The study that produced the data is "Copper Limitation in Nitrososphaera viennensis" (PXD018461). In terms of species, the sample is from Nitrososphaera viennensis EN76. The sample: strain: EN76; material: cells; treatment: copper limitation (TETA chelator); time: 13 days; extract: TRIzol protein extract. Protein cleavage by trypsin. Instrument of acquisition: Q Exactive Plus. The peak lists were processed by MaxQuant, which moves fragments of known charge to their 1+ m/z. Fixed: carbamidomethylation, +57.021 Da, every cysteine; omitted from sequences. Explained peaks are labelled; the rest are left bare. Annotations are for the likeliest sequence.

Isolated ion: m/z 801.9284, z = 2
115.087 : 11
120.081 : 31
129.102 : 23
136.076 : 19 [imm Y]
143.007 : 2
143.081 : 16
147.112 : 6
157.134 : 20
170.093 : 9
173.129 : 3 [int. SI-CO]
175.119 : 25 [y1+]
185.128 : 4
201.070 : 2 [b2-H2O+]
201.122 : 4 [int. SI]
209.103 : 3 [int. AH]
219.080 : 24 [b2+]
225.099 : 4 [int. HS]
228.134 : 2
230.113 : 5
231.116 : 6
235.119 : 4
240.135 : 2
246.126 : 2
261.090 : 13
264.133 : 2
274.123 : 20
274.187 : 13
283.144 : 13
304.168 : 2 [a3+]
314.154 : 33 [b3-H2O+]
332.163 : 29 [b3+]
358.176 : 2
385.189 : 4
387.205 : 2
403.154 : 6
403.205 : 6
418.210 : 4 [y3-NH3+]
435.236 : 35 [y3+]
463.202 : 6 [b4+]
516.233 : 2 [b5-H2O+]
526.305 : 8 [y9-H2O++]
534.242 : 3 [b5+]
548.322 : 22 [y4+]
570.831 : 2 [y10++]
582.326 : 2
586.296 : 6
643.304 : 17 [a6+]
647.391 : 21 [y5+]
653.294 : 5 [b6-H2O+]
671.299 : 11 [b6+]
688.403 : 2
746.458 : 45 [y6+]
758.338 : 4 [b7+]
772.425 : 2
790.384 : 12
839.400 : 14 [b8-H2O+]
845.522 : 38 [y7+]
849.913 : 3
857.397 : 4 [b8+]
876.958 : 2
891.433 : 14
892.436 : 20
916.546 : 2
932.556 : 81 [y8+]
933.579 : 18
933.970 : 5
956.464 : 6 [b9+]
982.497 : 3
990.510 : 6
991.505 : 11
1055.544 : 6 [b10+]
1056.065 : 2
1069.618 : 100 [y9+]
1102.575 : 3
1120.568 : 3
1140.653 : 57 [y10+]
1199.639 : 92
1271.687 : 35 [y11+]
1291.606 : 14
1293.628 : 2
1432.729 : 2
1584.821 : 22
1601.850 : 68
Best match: MSIMAHSVVVLPYR
Reliability: 0.99
Runners-up: none
Mods: none; Monoisotopic mass: 1601.8422 Da; Mass error: +0.0 ppm; Matched intensity: 55%; Precursor neutral mass: 1601.842 Da